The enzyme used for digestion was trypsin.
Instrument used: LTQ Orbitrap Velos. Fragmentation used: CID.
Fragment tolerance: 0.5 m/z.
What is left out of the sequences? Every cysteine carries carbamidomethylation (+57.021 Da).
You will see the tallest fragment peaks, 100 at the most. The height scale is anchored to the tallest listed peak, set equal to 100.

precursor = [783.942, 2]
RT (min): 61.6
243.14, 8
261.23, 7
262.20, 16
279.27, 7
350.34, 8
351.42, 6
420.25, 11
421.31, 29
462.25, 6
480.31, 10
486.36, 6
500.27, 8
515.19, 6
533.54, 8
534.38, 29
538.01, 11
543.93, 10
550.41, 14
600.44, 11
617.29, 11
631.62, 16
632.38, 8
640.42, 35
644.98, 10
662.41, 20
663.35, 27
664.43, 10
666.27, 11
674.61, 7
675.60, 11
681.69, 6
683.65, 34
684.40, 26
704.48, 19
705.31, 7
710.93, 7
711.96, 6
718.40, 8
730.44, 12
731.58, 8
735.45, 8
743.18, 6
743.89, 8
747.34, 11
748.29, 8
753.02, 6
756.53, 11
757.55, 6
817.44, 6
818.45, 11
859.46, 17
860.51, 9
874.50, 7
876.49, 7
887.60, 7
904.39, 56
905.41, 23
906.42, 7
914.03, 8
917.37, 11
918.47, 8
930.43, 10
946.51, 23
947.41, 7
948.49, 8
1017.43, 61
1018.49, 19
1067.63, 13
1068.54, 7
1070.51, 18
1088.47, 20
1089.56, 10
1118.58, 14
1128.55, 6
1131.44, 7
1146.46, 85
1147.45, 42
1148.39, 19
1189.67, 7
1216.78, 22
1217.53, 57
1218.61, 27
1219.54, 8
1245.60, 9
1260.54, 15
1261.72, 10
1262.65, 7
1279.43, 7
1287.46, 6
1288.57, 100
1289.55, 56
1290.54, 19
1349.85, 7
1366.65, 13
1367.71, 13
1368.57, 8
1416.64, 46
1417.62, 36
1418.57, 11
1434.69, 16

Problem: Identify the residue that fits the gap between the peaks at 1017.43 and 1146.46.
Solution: It works out to 129.03, which fits glutamate (E) (residue mass 129.04).

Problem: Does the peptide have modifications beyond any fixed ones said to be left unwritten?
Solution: Yes, it has a heavy SILAC label on R6 and a SILAC label on K14.

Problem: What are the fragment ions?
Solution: b12 1288.57 | b10 1146.46 | b9 1017.43 | b11 1217.53 | b8 904.39 | b12 13C 1289.55 | b13 1416.64 | b10 13C 1147.45 | b13 13C 1417.62 | y11++ 640.42 | y12++ 683.65 | y4 421.31 | y9++ 534.38 | b11 13C 1218.61 | y6 663.35 | y8 905.41 | b9 13C 1018.49 | y12 1366.65 | y12 13C 1367.71 | y9 1067.63 | a7 747.34 | y6 13C 664.43 | a8 876.49 | y9 13C 1068.54 | y8 13C 906.42 | y2 279.27 | b10-H2O 1128.55

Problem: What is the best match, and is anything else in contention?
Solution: TVSPDR[Label:13C(6)]LELEAAQK[Label:2H(4)] [almost certain, 99%]

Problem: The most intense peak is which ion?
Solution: It is b12 at m/z 1288.57: the first 12 residues (TVSPDRLELEAA), charge 1+.

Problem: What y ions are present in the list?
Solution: y2, y4, y6, y8, y9, y11 and y12.

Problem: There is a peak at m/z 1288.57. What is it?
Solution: Identity of m/z 1288.57: b12 - the first 12 residues (TVSPDRLELEAA), charge 1+.

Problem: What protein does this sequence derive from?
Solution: Importin subunit beta-1 (KPNB1, Q14974), residues 10 to 23.